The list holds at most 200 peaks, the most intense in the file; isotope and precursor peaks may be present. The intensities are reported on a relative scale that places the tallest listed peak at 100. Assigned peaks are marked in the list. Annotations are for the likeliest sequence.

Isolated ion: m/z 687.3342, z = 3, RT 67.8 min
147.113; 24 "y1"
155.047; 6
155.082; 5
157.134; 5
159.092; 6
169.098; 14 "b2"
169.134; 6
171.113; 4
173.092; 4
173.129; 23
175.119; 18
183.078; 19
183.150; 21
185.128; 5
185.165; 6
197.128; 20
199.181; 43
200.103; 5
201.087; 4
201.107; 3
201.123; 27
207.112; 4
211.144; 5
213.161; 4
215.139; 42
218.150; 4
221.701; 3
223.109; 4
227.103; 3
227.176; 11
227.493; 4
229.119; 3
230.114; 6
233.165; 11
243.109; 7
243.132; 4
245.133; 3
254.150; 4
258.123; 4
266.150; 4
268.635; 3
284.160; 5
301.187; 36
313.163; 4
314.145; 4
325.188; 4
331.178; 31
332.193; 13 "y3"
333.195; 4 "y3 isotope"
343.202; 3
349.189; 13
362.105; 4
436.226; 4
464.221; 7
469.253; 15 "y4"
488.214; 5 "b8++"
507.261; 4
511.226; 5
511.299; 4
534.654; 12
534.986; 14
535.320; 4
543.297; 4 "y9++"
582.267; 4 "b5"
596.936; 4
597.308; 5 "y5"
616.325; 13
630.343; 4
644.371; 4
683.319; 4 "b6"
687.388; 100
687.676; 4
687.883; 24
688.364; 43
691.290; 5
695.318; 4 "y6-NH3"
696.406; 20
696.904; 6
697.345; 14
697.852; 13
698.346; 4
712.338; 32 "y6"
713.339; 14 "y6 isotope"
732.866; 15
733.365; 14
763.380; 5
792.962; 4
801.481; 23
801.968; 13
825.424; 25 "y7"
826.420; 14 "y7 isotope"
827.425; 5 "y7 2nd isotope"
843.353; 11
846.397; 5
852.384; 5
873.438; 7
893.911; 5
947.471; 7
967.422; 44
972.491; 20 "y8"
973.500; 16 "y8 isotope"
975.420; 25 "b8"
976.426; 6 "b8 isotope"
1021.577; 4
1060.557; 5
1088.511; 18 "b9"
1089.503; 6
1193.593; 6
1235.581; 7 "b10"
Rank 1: APEHFTYELFLDQHGQK
Probability correct: 99%
Calculated monoisotopic mass: 2058.9799 Da
Precursor mass error: +0.4 ppm
Matched intensity: 23%
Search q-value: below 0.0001
Organism: Paracoccus denitrificans
Neutral mass: 2058.981 Da
Order not shown by the fragments: A1-P2, E3-F5, Y7-E8, G15-Q16

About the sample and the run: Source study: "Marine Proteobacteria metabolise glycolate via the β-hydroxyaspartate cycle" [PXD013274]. Species sampled: Paracoccus denitrificans PD1222. Sample details: strain: PD1222; material: cells; time: mid-exponential phase; extract: SDS lysate, tryptic peptides (SP3). The peptides come from proteins digested with trypsin. Acquisition was done on Q Exactive.